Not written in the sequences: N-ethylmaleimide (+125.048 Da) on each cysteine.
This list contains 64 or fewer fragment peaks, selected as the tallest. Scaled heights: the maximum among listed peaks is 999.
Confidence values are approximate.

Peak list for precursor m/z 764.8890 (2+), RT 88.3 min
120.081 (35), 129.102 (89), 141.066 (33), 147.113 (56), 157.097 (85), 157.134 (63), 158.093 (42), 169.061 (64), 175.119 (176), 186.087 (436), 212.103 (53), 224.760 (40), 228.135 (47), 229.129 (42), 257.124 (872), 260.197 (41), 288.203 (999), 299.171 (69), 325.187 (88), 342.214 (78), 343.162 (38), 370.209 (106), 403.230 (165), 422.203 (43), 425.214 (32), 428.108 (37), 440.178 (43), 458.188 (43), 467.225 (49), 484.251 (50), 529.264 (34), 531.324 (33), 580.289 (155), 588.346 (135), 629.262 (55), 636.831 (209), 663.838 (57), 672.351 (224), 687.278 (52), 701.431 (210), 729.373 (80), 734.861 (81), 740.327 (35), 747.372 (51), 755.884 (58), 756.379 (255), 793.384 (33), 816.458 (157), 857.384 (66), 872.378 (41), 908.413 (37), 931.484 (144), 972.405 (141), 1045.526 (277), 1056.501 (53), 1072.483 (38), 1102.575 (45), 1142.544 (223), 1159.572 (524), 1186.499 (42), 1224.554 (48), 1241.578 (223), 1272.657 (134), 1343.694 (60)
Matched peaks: 175.119 y1 +R; 288.203 y2 +L; 403.230 y3 +D; 531.324 y4 +K; 588.346 y5 +G; 701.431 y6 +L; 816.458 y7 +D; 931.484 y8 +D; 1045.526 y9 +N; 1159.572 y10 +N; 580.289 y10(2+); 1272.657 y11 +L; 636.831 y11(2+); 1343.694 y12 +A; 672.351 y12(2+); 729.373 y13(2+) +N; 186.087 b2 +AN; 257.124 b3 +A; 370.209 b4 +L; 484.251 b5 +N; 1241.578 b12; 1142.544 y10-NH3; 663.838 y12-NH3(2+); 169.061 b2-NH3; 467.225 b5-NH3; 1224.554 b12-NH3; 158.093 a2; 229.129 a3; 342.214 a4; 755.884 precursor-H2O(2+); 756.379 precursor-NH3(2+); 228.135 int(LN); 299.171 int(NAL); 458.188 int(NDDL)
Plausible peptides:
1) ANALNNDDLGKDLR	firm
Mods: none
Molecular formula: C62H105N21O24
Calculated monoisotopic mass: 1527.7641 Da
Bond coverage: 13 of 13
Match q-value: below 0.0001
Species: Drosophila melanogaster
Residues the ladder does not order: none

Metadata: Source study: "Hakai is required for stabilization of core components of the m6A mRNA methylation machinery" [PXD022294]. Material from Drosophila melanogaster was analysed. Digestion of the proteins employed trypsin. MS instrument: Q Exactive Plus | fragmentation: HCD.